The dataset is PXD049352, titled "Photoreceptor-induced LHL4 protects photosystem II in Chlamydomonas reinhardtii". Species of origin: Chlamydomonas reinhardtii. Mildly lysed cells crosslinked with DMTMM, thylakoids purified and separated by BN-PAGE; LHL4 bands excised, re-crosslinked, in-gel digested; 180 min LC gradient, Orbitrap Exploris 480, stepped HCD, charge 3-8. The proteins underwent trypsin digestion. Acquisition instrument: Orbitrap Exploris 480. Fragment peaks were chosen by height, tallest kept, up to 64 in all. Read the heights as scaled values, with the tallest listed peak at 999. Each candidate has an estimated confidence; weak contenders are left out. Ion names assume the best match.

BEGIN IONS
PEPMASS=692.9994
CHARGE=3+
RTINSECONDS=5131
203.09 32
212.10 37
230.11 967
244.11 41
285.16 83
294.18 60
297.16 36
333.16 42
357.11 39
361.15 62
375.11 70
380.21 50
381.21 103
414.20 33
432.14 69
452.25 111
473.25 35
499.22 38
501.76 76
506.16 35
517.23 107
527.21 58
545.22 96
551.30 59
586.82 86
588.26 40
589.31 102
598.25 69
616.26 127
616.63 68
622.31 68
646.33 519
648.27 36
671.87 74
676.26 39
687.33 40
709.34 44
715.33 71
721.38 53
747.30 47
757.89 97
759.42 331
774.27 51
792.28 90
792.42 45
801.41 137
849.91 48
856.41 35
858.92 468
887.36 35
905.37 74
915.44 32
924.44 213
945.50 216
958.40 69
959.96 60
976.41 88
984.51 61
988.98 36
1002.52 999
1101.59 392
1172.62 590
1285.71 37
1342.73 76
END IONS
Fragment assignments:
  294.18 y2
  381.21 y3
  452.25 y4
  589.31 y5
  646.33 y6
  759.42 y7
  380.21 y7 2+
  945.50 y8
  473.25 y8 2+
  1002.52 y9
  501.76 y9 2+
  1101.59 y10
  551.30 y10 2+
  1172.62 y11
  586.82 y11 2+
  1285.71 y12
  1342.73 y13
  671.87 y13 2+
  757.89 y15 2+
  801.41 y16 2+
  858.92 y17 2+
  924.44 y18 2+
  616.63 y18 3+
  959.96 y19 2+
  230.11 b3
  361.15 b4
  792.28 b9
  905.37 b10
  976.41 b11
  984.51 y9-H2O
  849.91 y17-H2O 2+
  915.44 y18-H2O 2+
  212.10 b3-H2O
  774.27 b9-H2O
  887.36 b10-H2O
  958.40 b11-H2O
  333.16 a4
  687.33 precursor-NH3 3+
  203.09 internal AM
  244.11 internal GW
  375.11 internal N(+0.98)SGD
Top candidate: TGAMN(+0.98)SGDGIAVGWLGHASFK (0.99)
Elemental formula: C91H137N25O29S | Bonds covered: 17 of 20 | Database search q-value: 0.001 | Species: Chlamydomonas reinhardtii | Neutral mass: 2075.976 Da | Order not shown by the fragments: T1-G2, G7-D8, F20-K21